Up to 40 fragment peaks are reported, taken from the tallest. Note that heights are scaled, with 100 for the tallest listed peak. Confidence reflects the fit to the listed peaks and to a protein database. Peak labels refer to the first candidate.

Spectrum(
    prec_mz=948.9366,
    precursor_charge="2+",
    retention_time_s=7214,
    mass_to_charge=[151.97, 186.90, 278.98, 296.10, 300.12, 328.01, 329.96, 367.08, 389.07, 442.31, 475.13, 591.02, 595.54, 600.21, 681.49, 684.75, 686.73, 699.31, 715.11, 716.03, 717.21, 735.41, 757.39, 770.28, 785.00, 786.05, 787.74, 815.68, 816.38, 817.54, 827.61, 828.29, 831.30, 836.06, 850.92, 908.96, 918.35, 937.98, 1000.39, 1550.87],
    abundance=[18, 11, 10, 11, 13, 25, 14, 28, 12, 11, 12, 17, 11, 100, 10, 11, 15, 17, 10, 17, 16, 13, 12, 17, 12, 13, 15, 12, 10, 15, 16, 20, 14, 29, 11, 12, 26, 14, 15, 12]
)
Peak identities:
- y6, 600.21
- y7, 699.31
- y8, 828.29
- b3, 296.10
- b4, 367.08
- y3-NH3, 329.96
- b3-NH3, 278.98
Peptide call: (-17.03)-QAIADPDDM(+15.99)IEVPGVGDR 90%
PTMs: cyclisation to pyroglutamate on the N-terminus and oxidation on M9 | Theoretical neutral mass: 1895.8571 Da | Backbone bonds with an ion: 5 of 17 | Protein match: Cell division protein FtsA (ftsA, Q0K6M8) | Protein positions: 265-282 | Protein's organism: Cupriavidus necator

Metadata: Species: Cupriavidus necator H16. Conditions of this sample: strain: H16 (ATCC 17699); material: cell pellet; medium: defined minimal medium DSM 55 modified. The protease here was trypsin. For these measurements the instrument was Orbitrap Fusion Lumos. Fragment tolerance: 0.5 m/z.